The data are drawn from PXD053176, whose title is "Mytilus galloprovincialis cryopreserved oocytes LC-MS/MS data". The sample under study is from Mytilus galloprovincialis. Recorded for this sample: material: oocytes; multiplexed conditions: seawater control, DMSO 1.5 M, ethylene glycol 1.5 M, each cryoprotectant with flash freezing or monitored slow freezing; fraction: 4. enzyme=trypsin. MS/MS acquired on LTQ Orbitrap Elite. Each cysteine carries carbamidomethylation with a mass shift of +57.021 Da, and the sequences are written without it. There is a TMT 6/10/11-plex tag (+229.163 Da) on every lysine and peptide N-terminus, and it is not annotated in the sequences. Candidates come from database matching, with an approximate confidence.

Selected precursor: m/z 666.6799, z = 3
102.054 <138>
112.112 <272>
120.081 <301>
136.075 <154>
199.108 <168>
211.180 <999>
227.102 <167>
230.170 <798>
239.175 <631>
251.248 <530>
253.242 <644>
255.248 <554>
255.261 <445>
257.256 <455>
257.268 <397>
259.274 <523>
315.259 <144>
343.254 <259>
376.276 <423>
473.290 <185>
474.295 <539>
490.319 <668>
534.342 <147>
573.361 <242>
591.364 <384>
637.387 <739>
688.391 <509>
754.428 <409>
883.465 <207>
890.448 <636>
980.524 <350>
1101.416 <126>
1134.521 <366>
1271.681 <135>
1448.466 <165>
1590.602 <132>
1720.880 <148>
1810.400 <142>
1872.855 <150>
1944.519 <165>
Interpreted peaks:
- y1, 376.276
- y2, 490.319
- y3, 637.387
- b1, 343.254
- b2, 474.295
- b3, 573.361
- b4, 688.391
- b6, 890.448
- b8, 1134.521
- y2-NH3, 473.290
- a1, 315.259
- E immonium, 102.054
- F immonium, 120.081
- tag ion, 230.170
Putative IDs:
- IMVDSDEDNIFNK | high
PTMs: only the fixed ones
Bond coverage: 9 of 12
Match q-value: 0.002
Species: Mytilus galloprovincialis
Measured neutral mass: 1997.018 Da
Residues the ladder does not order: S5-D6, E7-D8, N9-I10